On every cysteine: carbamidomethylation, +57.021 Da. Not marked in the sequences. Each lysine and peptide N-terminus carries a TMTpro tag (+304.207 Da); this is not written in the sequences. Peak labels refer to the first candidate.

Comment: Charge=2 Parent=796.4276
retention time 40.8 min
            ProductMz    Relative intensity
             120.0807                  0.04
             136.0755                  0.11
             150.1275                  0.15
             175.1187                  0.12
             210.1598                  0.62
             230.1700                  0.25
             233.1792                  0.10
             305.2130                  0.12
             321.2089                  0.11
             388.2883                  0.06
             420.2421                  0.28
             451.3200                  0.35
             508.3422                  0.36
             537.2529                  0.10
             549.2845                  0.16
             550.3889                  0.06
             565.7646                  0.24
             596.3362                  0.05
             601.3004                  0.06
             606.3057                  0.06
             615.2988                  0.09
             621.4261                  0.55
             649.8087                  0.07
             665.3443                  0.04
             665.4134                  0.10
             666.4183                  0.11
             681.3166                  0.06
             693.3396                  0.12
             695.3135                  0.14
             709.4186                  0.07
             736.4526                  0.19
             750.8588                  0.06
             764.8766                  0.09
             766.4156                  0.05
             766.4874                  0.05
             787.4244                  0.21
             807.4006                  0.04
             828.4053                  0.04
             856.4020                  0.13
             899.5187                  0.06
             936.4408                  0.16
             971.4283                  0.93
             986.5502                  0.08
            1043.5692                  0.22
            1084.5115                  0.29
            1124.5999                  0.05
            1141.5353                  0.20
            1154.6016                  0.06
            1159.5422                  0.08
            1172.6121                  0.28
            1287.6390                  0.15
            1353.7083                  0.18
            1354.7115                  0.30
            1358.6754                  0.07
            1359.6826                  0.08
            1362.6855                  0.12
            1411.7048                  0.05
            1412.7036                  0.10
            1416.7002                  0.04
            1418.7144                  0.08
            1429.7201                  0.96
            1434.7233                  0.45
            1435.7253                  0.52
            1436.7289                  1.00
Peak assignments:
971.4283	b6
621.4261	y3
508.3422	y2
451.3200	y1
1084.5115	b7
420.2421	b1
1172.6121	y8
1043.5692	y7
787.4244	precursor-H2O^2
1141.5353	b8
736.4526	y4
549.2845	b2
856.4020	b5
305.2130	whole tag
693.3396	b4
136.0755	Y immonium
986.5502	y6
899.5187	y5
1154.6016	y8-H2O
606.3057	b3
828.4053	a5
665.3443	a4
Top candidate: DEGSYDLGK - 0.99
Theoretical neutral mass: 1590.8386 Da | Precursor mass error: +1.3 ppm | Share of listed intensity explained: 40% | Bond coverage: 8 of 8 | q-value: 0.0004 | Protein: Syndecan-4 (Sdc4, O35988) | Taxon: Mus musculus | Neutral mass: 1590.841 Da | Order not fixed by the main ion series: none

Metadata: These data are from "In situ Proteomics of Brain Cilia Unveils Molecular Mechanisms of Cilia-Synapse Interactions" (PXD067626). The biological source of the sample is Mus musculus. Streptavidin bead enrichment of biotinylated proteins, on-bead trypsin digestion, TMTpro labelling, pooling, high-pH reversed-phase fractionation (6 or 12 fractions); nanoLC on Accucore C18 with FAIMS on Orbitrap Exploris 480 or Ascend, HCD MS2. Experimental condition: extract: streptavidin-enriched biotinylated proteins; fraction: fraction 2. The protease here was trypsin. Note that fragmentation was by HCD.